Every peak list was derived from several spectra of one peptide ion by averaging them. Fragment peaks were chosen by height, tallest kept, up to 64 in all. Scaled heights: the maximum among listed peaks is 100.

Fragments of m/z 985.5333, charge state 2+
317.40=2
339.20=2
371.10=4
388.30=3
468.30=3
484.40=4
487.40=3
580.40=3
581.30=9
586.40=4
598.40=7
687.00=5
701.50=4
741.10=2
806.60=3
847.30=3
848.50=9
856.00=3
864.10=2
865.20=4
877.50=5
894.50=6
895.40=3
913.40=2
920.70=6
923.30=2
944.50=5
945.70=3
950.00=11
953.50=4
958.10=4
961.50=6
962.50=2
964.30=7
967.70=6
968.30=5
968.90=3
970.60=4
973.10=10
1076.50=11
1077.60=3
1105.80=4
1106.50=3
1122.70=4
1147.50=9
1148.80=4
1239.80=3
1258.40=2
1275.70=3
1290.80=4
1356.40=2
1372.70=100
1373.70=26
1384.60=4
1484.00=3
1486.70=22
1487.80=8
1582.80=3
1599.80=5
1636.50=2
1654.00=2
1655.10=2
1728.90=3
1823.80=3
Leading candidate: LQELNPQADIFDVVAGLK, secure, 99%
Elemental formula: C89H144N22O28 | Cleavages seen: 15 of 17 | Protein match: Adenylyltransferase and sulfurtransferase uba4 (uba4, Q09810) | Organism: Schizosaccharomyces pombe | Order taken from the database: L1-Q2, G16-L17
Peak identities: 388.30: y(4)+; 484.40: b(4)+; 487.40: y(5)+; 580.40: b(5)-H2O+; 581.30: b(5)-NH3+; 586.40: y(6)+; 598.40: b(5)+; 687.00: y(13)++; 701.50: y(7)+; 848.50: y(8)+; 877.50: b(8)-NH3+; 894.50: b(8)+; 895.40: b(8)+ isotope; 944.50: y(9)-NH3+; 961.50: y(9)+; 962.50: y(9)+ isotope; 1076.50: y(10)+; 1077.60: y(10)+ isotope; 1122.70: b(10)+; 1147.50: y(11)+; 1275.70: y(12)+; 1372.70: y(13)+; 1373.70: y(13)+ isotope; 1384.60: b(12)+; 1486.70: y(14)+; 1487.80: y(14)+ isotope; 1599.80: y(15)+; 1654.00: b(15)+; 1655.10: b(15)+ isotope; 1728.90: y(16)+; 1823.80: b(17)+

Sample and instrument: organism=Schizosaccharomyces pombe. Which fragmentation method? CID. Expect fragment mass errors of up to 0.5 m/z.